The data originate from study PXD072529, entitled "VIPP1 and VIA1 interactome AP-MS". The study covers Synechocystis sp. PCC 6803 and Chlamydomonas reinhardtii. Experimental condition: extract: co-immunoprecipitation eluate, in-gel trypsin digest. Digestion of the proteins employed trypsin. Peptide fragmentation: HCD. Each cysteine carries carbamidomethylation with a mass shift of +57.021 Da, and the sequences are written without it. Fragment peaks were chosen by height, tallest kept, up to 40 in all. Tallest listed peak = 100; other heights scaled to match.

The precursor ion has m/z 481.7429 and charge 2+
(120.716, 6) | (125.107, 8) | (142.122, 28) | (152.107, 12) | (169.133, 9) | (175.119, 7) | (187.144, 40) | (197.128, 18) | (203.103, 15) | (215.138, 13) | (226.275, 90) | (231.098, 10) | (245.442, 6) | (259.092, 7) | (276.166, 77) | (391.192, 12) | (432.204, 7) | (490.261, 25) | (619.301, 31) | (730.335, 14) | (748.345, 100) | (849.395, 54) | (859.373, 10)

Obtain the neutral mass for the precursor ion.
M = (m/z − 1.00728) × 2 = 961.471 Da.

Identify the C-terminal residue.
Arginine, R.

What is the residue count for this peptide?
Its length is 8 residues.

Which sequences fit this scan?
LTEEVDTR, confident

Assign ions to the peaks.
m/z 175.119: y1
m/z 187.144: a2
m/z 197.128: b2-H2O
m/z 203.103: internal TE-CO
m/z 215.138: b2
m/z 231.098: internal TE
m/z 259.092: internal EE
m/z 276.166: y2
m/z 391.192: y3
m/z 490.261: y4
m/z 619.301: y5
m/z 730.335: y6-H2O
m/z 748.345: y6
m/z 849.395: y7